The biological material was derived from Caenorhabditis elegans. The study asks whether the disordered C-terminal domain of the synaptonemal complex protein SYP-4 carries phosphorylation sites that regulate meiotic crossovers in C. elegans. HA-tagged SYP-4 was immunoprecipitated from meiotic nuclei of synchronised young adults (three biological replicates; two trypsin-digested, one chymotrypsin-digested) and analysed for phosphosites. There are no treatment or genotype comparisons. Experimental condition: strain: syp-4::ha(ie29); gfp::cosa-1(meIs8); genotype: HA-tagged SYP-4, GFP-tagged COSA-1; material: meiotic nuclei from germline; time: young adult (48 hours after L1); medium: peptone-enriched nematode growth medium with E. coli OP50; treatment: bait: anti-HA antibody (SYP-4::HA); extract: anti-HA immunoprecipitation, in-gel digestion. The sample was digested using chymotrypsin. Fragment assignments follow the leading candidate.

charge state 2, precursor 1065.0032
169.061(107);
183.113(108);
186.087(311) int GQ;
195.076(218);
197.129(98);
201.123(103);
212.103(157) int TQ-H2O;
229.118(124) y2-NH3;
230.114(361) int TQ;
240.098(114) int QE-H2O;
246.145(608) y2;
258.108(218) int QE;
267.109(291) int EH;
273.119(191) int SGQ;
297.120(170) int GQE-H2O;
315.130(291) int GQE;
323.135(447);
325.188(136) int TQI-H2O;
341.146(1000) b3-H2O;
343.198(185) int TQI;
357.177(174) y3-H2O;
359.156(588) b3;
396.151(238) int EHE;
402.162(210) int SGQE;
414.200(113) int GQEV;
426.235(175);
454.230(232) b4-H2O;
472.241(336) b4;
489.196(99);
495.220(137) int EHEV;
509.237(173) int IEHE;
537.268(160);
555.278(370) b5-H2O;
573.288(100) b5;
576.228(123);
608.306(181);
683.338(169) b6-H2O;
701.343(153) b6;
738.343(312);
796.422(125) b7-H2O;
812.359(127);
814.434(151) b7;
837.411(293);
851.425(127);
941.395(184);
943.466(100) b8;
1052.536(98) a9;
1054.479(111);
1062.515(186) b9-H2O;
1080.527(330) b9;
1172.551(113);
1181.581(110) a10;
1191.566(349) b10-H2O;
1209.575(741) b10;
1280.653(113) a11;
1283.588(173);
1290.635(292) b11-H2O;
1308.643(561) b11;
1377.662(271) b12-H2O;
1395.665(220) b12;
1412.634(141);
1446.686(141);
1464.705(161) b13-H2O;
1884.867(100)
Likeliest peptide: ETQITQIEHEVSSSGQEVQ (95%)
Mods: none
Monoisotopic mass: 2127.9920 Da
Error: -0.1 ppm
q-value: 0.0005
Protein: Keratin, type I cytoskeletal 9 (KRT9, P35527)
Residues: 346-364